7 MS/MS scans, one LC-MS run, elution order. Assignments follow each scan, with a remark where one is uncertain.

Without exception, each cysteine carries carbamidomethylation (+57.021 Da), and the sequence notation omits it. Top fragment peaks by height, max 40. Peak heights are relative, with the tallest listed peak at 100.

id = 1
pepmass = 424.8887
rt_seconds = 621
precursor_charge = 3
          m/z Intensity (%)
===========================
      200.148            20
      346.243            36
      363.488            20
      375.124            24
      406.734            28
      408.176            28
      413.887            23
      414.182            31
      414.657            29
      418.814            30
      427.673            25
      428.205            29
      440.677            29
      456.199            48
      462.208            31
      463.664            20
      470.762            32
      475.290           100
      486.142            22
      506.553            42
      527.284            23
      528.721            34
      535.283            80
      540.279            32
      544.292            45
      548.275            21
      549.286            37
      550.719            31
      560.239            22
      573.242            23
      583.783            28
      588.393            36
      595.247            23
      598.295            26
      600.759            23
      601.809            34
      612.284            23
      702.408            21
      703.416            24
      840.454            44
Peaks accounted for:
| m/z | ion |
|---|---|
| 346.243 | y3 |
| 475.290 | y4 |
| 702.408 | y6 |
| 544.292 | y9++ |
| 406.734 | y7-H2O++ |
| 470.762 | y8-H2O++ |
| 535.283 | y9-H2O++ |
Putative peptide: ANEQQNLEAKK, strong
Molecular formula: C52H89N17O20 | Precursor mass error: -2.1 ppm | Cleavages seen: 4 of 10

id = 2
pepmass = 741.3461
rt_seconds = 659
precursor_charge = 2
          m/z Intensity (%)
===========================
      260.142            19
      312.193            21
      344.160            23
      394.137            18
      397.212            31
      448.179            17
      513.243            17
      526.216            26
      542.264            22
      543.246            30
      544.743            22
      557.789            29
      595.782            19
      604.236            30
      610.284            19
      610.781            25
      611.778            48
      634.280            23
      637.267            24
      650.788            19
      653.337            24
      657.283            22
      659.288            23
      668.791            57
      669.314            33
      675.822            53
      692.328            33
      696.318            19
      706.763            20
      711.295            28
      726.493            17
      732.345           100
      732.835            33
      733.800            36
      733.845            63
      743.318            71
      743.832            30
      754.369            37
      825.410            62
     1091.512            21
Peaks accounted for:
| m/z | ion |
|---|---|
| 397.212 | y3 |
| 754.369 | y6 |
| 825.410 | y7 |
| 1091.512 | y9 |
| 611.778 | y10++ |
| 675.822 | y11++ |
| 260.142 | b2 |
| 657.283 | b5 |
| 543.246 | b9++ |
| 711.295 | b6-NH3 |
| 659.288 | b11-H2O++ |
| 732.345 | precursor-H2O++ |
| 732.835 | precursor-NH3++ |
Putative peptide: MKMEHATQQYSK, very strong
Molecular formula: C62H100N18O20S2 | Precursor mass error: -1.8 ppm | Cleavages seen: 6 of 11

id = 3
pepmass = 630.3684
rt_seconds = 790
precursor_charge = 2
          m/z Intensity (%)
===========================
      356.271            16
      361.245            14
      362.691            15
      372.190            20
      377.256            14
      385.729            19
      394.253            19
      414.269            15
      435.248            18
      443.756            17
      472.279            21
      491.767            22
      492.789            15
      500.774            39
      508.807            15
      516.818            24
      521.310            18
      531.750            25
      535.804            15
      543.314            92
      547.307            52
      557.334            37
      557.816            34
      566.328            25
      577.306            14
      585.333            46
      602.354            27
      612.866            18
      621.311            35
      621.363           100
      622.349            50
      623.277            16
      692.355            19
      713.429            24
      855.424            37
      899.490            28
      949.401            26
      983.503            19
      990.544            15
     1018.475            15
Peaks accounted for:
| m/z | ion |
|---|---|
| 361.245 | y3 |
| 547.307 | y5 |
| 990.544 | y9 |
| 585.333 | b5 |
| 713.429 | b6 |
| 385.729 | b7++ |
| 899.490 | b8 |
| 500.774 | b9++ |
| 472.279 | y4-H2O |
| 491.767 | b9-H2O++ |
| 621.363 | precursor-H2O++ |
Putative peptide: LRDSLKGETIK, very strong
Molecular formula: C54H98N16O18 | Precursor mass error: -1.8 ppm | Cleavages seen: 6 of 10

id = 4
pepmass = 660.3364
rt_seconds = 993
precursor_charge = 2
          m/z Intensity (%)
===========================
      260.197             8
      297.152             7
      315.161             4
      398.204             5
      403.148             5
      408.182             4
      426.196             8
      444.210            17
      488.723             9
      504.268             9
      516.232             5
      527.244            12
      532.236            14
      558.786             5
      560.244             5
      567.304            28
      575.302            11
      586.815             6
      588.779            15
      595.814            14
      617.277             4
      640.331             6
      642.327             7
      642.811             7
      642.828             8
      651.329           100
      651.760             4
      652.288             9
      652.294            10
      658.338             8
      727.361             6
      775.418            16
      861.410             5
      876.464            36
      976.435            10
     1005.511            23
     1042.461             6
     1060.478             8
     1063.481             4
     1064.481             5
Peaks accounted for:
| m/z | ion |
|---|---|
| 260.197 | y2 |
| 504.268 | y4 |
| 575.302 | y5 |
| 775.418 | y7 |
| 876.464 | y8 |
| 1005.511 | y9 |
| 567.304 | y10++ |
| 595.814 | y11++ |
| 315.161 | b3 |
| 444.210 | b4 |
| 658.338 | b6 |
| 1060.478 | b10 |
| 558.786 | y10-NH3++ |
| 586.815 | y11-H2O++ |
| 297.152 | b3-H2O |
| 426.196 | b4-H2O |
| 527.244 | b5-H2O |
| 640.331 | b6-H2O |
| 727.361 | b7-H2O |
| 1042.461 | b10-H2O |
| 651.329 | precursor-H2O++ |
| 403.148 | int(SAED) |
Putative peptide: EGKETISAEDLK, very strong
Molecular formula: C55H94N14O23 | Precursor mass error: -2.6 ppm | Cleavages seen: 9 of 11

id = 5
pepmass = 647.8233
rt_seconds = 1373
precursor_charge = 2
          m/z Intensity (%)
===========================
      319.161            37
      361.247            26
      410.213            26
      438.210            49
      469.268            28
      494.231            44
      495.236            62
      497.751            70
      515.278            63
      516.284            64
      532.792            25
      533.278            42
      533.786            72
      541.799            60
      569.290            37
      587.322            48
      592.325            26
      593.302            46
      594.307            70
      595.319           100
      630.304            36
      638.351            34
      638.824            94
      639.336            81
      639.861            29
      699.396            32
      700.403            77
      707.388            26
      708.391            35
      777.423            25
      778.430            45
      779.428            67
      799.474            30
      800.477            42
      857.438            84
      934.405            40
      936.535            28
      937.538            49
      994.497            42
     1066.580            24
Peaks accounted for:
| m/z | ion |
|---|---|
| 708.391 | y6 |
| 638.824 | precursor-H2O++ |
Putative peptide: M(ox)PDLNAFTIEK, weak

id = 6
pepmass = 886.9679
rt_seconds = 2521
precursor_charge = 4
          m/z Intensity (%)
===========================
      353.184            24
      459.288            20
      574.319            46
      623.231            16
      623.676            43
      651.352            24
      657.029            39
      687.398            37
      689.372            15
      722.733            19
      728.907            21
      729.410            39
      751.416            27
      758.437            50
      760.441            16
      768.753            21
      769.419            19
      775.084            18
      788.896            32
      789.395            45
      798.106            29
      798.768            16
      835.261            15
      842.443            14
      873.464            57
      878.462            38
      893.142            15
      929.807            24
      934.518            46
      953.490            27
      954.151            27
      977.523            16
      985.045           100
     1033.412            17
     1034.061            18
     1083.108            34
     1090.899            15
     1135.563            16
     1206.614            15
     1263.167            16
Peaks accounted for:
| m/z | ion |
|---|---|
| 459.288 | y4 |
| 574.319 | y5 |
| 687.398 | y6 |
| 758.437 | y7 |
| 873.464 | y8 |
| 1135.563 | y10 |
| 1206.614 | y11 |
| 788.896 | y15++ |
| 728.907 | b12++ |
| 934.518 | b16++ |
| 985.045 | b17++ |
| 657.029 | b17+++ |
| 689.372 | b18+++ |
| 1083.108 | b19++ |
| 751.416 | b20+++ |
| 1263.167 | b23++ |
| 842.443 | b23+++ |
| 929.807 | b25+++ |
| 953.490 | b26+++ |
| 1090.899 | b30+++ |
| 789.395 | y15++ isotope |
Putative peptide: IKLEDWIYKPGIPSNITPVSSADFDAIDAIQK, strong
Molecular formula: C163H254N38O50 | Precursor mass error: -2.1 ppm | Cleavages seen: 15 of 31

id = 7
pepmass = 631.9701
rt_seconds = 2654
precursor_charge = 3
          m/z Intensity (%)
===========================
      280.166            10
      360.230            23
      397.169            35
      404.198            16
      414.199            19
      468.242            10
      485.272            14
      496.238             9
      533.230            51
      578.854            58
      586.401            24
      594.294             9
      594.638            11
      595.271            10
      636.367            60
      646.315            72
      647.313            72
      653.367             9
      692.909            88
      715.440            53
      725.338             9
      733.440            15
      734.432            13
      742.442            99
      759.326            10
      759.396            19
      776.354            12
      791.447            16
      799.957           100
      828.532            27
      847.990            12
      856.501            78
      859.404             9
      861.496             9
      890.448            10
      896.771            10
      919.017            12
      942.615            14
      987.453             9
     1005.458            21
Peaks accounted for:
| m/z | ion |
|---|---|
| 533.230 | y4 |
| 646.315 | y5 |
| 759.396 | y6 |
| 890.448 | y7 |
| 1005.458 | y8 |
| 404.198 | b4 |
| 776.354 | b8 |
| 759.326 | b8-NH3 |
| 987.453 | b10-NH3 |
Putative peptide: GAQFVDSAIDMIIENDR, strong
Molecular formula: C80H128N22O29S | Precursor mass error: -2.8 ppm | Cleavages seen: 7 of 16

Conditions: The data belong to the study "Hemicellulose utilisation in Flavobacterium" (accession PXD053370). Sample source (organism): Flavobacterium sp. F52. Recorded for this sample: strain: DSM2064 (UW101); material: whole cells; medium: minimal A medium with xyloglucan. Proteolytic enzyme: trypsin. The instrument in this experiment was Orbitrap Fusion.